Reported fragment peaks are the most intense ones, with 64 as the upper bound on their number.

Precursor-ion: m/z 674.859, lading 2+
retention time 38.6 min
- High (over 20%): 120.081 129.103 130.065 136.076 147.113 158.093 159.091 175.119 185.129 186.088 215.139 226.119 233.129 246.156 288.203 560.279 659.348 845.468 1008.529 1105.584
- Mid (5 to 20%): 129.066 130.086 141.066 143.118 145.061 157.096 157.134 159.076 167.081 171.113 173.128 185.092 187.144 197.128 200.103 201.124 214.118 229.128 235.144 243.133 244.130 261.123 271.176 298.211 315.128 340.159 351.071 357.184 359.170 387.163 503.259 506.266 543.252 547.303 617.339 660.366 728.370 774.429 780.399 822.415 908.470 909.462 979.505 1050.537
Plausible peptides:
1. KDPYANLMLQR	98%
Mods: none | Formula: C59H97N17O17S | Explained intensity: 28% | Cleavages seen: 6 of 10 | Neutral mass: 1347.703 Da | Order taken from the database: K1-D2, N6-L7, M8-Q10
Annotation:
175.119: y1
136.076: immonium Y
1105.584: y9
158.093: y1-17
845.468: y7
1008.529: y8
226.119: b2-18
774.429: y6
547.303: y4
244.130: b2

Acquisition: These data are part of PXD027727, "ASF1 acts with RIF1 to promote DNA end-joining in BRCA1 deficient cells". Sample source (organism): Homo sapiens. The digestion used trypsin. Mass spectrometer: Q Exactive HF. Fragmentation method: HCD.